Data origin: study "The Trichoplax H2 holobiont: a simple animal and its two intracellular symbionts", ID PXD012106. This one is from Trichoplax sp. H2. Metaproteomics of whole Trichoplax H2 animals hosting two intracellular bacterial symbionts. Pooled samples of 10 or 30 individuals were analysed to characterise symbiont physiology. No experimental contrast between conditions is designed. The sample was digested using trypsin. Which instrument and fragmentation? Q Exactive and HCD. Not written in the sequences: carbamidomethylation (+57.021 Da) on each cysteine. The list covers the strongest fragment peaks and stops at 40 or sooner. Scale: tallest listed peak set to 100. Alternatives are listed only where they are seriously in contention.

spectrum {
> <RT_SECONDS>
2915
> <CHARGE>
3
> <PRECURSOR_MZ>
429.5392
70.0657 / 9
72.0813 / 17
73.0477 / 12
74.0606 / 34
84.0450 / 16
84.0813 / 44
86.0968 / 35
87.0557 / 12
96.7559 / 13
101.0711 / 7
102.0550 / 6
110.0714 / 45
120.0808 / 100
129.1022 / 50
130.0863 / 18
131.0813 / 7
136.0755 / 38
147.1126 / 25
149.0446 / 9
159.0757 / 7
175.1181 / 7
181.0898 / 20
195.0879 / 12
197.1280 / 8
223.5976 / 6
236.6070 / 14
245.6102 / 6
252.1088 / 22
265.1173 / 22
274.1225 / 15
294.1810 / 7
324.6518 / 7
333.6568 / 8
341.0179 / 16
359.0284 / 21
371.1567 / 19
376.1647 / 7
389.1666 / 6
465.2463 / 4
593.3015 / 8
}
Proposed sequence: HNHTGFGAGNFK (99%)
Calculated mass: 1285.5952 Da
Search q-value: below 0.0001
Source protein: 4-hydroxyphenylpyruvate dioxygenase (TRIADDRAFT_64341, B3SAN2)
Residues: 375-386
Precursor neutral mass: 1285.596 Da
Residues the ladder does not order: H1-N2, G9-N10
Marked peaks:
- y1, 147.1126
- y1 2+, 74.0606
- y2, 294.1810
- y4, 465.2463
- y6, 593.3015
- b2, 252.1088
- b3, 389.1666
- b3 2+, 195.0879
- b4 2+, 245.6102
- b5 2+, 274.1225
- b7 2+, 376.1647
- y1-H2O, 129.1022
- y1-NH3, 130.0863
- b3-H2O, 371.1567
- b4-H2O 2+, 236.6070
- b5-H2O 2+, 265.1173
- internal TG-CO, 131.0813
- internal TG, 159.0757
- immonium K-NH3, 84.0813
- immonium N, 87.0557
- immonium H, 110.0714
- immonium F, 120.0808